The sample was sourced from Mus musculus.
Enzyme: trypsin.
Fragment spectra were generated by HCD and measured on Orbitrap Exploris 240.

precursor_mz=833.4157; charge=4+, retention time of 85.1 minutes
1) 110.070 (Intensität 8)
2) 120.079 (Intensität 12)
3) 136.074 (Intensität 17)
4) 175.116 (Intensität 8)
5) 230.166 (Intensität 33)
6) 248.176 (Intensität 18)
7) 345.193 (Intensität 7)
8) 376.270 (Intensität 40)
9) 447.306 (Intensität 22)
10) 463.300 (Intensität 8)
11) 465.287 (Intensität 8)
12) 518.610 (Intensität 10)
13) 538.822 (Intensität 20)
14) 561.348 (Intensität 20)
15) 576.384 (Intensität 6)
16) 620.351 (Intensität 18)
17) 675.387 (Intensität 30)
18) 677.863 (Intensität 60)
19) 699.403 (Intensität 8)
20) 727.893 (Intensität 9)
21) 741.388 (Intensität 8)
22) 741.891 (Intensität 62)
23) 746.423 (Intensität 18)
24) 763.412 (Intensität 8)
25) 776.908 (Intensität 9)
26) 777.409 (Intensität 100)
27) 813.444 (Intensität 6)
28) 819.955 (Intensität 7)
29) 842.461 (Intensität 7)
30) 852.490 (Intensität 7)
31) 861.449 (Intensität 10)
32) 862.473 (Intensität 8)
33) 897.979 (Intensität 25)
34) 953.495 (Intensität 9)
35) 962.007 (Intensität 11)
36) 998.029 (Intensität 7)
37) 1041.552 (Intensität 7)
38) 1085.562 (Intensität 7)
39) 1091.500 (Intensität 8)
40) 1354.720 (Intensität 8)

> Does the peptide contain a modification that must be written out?
Yes, list a TMT 6/10/11-plex tag on the N-terminus, a TMT 6/10/11-plex tag on K3, oxidation on M15 and a TMT 6/10/11-plex tag on K23.

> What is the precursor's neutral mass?
Neutral mass = 4 × (m/z − 1.00728) = 3329.634 Da.

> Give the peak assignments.
m/z 376.270: y1+
m/z 447.306: y2+
m/z 561.348: y3+
m/z 675.387: y4+
m/z 746.423: y5+
m/z 861.449: y6+
m/z 1091.500: y8+
m/z 345.193: b1+
m/z 465.287: b4++
m/z 538.822: b5++
m/z 620.351: b6++
m/z 1354.720: b7+
m/z 677.863: b7++
m/z 741.891: b8++
m/z 777.409: b9++
m/z 897.979: b11++
m/z 962.007: b12++
m/z 953.495: b12-NH3++
m/z 120.079: imm F
m/z 136.074: imm Y
m/z 230.166: whole tag

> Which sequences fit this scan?
[+229.1629]-DVK[+229.1629]QFYDQALQQAVM[+15.9949]DDDANNAK[+229.1629]
Reliability: confident, 99%

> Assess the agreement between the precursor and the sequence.
A theoretical m/z of 833.4274 puts the error at -14.1 ppm.

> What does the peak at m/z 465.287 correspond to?
m/z 465.287 is assigned as b4++, that is, the first 4 residues (DVKQ), charge 2+.